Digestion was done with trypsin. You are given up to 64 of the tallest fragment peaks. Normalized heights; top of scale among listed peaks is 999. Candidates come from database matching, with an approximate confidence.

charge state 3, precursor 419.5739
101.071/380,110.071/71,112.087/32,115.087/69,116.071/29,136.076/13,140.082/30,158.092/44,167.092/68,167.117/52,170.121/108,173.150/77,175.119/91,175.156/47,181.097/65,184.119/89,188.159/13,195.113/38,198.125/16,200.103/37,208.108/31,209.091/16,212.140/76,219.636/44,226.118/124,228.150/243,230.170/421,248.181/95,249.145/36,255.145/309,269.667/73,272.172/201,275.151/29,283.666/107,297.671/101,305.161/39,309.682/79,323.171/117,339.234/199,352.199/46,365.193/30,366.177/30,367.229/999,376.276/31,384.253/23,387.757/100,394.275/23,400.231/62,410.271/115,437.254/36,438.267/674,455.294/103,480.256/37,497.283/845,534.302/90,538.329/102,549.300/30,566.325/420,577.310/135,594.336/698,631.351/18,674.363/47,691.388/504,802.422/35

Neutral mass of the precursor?
1255.700 Da, where the mass equals 3 times (m/z − 1.00728).

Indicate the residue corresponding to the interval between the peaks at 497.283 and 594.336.
The difference is 97.053, which corresponds to proline (P), residue mass 97.053.

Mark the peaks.
  175.119 y1 +R
  272.172 y2 +P
  400.231 y3 +Q
  497.283 y4 +P
  249.145 y4++
  594.336 y5 +P
  297.671 y5++
  691.388 y6 +P
  367.229 b1 +[TMT6plex]-H
  184.119 b1++
  438.267 b2 +A
  219.636 b2++
  566.325 b3 +Q
  283.666 b3++
  158.092 y1-NH3
  255.145 y2-NH3
  480.256 y4-NH3
  577.310 y5-NH3
  674.363 y6-NH3
  802.422 y7-NH3
  549.300 b3-NH3
  275.151 b3-NH3++
  339.234 a1
  410.271 a2
  538.329 a3
  167.117 PP-CO internal
  195.113 PP internal
  198.125 QP-CO internal
  200.103 AQ internal
  226.118 QP internal
  323.171 QPP internal
  101.071 immonium Q
  110.071 immonium H
  112.087 immonium R-NH3
  230.170 intact tag

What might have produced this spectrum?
{"[TMT6plex]-HAQPPPQPR": 0.99}

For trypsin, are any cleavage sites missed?
Zero missed sites.

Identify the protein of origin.
3-phosphoinositide-dependent protein kinase 1 (PDPK1, O15530), residues 67 to 75; number of other genes with the same peptide: 1.

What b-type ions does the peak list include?
b1, b2 and b3.